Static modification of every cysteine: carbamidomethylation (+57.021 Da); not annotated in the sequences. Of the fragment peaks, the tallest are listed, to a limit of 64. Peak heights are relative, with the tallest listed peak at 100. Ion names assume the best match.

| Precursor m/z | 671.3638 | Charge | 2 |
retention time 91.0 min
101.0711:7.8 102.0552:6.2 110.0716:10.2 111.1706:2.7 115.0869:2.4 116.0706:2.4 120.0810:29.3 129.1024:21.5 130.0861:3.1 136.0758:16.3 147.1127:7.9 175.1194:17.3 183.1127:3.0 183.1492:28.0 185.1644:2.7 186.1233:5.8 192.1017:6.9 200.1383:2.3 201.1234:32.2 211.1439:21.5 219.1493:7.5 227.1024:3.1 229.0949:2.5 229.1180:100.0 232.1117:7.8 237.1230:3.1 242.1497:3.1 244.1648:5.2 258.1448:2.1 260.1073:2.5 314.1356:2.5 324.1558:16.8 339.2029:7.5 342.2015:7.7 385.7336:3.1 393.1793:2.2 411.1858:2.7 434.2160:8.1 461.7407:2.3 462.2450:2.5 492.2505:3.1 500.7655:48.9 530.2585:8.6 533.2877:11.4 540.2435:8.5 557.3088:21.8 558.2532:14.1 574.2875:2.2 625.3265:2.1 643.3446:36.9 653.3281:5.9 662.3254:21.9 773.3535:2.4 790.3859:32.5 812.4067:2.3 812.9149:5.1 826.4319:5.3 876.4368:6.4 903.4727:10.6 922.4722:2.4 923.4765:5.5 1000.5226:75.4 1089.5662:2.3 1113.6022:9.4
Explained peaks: {"y1+": 175.1194, "y3+": 434.2160, "y4+": 533.2877, "y5+": 662.3254, "y6+": 790.3859, "y7+": 903.4727, "y8+": 1000.5226, "y8++": 500.7655, "y9+": 1113.6022, "y9++": 557.3088, "b2+": 229.1180, "b3+": 342.2015, "y6-NH3+": 773.3535, "y8-NH3++": 492.2505, "a2+": 201.1234, "internal LP-CO": 183.1492, "internal LP": 211.1439, "internal VC-CO": 232.1117, "internal LQ": 242.1497, "internal VC": 260.1073, "internal PLQ": 339.2029, "imm(Q)": 101.0711, "imm(E)": 102.0552}
Candidates, best first:
  VELPLQEVCVR [99%]
Modifications: only the fixed ones
Precursor error: +0.6 ppm
Explained intensity: 64%
Backbone bonds with an ion: 8 of 10
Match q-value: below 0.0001
From protein: Aspartyl aminopeptidase (NEMVEDRAFT_v1g238321, A7RHL4)
Protein positions: 394-404
Organism: Nematostella vectensis
Residues the ladder does not order: V1-E2, C9-V10

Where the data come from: The specimen is from Nematostella vectensis. Proteins were cut into peptides with trypsin. For these measurements the instrument was Q Exactive and fragmentation was done by HCD.